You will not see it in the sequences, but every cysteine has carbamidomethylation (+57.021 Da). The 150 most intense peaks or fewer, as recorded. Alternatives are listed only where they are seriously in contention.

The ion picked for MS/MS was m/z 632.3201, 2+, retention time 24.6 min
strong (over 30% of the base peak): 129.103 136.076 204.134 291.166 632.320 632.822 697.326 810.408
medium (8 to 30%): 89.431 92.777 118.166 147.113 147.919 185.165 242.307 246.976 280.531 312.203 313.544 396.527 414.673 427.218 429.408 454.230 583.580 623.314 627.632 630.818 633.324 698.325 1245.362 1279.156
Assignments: 147.11 y1 +K; 204.13 y2 +G; 291.17 y3 +S; 454.23 y4 +Y; 697.33 b6; 810.41 b7 +I; 129.10 y1-H2O; 623.31 precursor-H2O++; 632.32 precursor++; 136.08 imm. Y; 632.82 precursor++ isotope; 633.32 precursor++ 2nd isotope; 698.33 b6 isotope
Likeliest peptide: RENPAEIYSGK
Chance of being right: 99%
Close rivals: nothing close
Mods: none
Error: +0.1 ppm
Matched intensity: 69%
Bond coverage: 5 of 10
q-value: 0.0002
Residues the ladder does not order: R1-E6

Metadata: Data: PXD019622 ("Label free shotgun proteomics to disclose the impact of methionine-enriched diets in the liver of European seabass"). Taxon: Dicentrarchus labrax. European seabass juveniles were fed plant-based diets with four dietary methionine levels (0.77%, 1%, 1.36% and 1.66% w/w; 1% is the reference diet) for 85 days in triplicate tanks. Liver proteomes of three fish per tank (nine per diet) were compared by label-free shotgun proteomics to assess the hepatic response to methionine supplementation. Sample details: material: liver; time: 85 days of feeding. The proteins had been digested by trypsin. Acquired on Q Exactive.